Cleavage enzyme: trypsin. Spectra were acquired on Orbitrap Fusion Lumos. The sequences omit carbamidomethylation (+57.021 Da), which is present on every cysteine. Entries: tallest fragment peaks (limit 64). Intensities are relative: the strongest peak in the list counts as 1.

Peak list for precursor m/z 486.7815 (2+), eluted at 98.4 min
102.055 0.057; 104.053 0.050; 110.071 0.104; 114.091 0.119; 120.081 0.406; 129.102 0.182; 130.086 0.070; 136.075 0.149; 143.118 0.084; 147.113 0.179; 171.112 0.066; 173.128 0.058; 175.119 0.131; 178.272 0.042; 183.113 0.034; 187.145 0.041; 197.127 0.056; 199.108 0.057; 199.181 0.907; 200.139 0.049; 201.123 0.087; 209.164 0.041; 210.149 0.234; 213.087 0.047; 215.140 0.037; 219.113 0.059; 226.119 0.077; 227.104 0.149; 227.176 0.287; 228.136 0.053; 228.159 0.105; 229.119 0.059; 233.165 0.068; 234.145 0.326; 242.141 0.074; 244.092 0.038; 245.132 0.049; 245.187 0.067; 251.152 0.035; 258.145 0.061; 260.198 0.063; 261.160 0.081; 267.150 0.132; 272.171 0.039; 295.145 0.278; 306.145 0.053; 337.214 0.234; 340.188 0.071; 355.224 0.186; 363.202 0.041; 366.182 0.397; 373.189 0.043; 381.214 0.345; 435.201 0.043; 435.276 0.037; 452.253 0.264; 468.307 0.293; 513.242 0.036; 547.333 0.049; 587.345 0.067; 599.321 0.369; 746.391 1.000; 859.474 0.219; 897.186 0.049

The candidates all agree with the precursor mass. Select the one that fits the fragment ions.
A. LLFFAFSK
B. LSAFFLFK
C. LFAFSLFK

A, which is LLFFAFSK.

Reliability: confident
Explained peaks: y6 = 746.391, a2 = 199.181, imm. F = 120.081, internal-FFA = 366.182, y5 = 599.321, y3 = 381.214, y2 = 234.145, b2 = 227.176, internal-FF = 295.145, y4 = 452.253, y7 = 859.474, y1-H2O = 129.102, y1 = 147.113, internal-FF-CO = 267.150, internal-LF = 261.160, y1-NH3 = 130.086, internal-LF-CO = 233.165, internal-FA = 219.113, internal-AFS = 306.145, y3-H2O = 363.202, b2-H2O = 209.164